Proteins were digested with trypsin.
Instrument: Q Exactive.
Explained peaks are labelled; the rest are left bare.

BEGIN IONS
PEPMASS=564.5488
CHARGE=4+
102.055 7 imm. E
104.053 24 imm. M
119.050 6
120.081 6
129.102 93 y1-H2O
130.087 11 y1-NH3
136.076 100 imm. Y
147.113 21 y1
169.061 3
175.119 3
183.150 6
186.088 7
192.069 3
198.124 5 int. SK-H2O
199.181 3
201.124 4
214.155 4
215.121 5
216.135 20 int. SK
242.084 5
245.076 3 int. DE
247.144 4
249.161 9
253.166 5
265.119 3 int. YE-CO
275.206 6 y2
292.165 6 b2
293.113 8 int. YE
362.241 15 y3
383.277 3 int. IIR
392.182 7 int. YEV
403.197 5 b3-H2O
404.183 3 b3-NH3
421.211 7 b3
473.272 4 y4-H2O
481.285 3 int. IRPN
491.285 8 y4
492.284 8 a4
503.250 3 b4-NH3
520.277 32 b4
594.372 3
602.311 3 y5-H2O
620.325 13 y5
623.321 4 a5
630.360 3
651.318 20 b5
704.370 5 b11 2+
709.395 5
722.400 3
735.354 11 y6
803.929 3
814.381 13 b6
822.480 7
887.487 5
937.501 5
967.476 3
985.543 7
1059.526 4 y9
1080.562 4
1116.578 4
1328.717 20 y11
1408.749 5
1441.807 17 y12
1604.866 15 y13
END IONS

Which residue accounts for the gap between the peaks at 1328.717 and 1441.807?
Spacing 113.090 -> leucine or isoleucine (L/I), residue mass 113.084.

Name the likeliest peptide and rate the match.
KYEVMYIIRPNIDEESKK (confidence 99%)

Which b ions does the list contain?
b2, b3, b4, b5, b6 and b11.

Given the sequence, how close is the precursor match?
Taking 564.5490 as the calculated m/z, the error equals -0.3 ppm.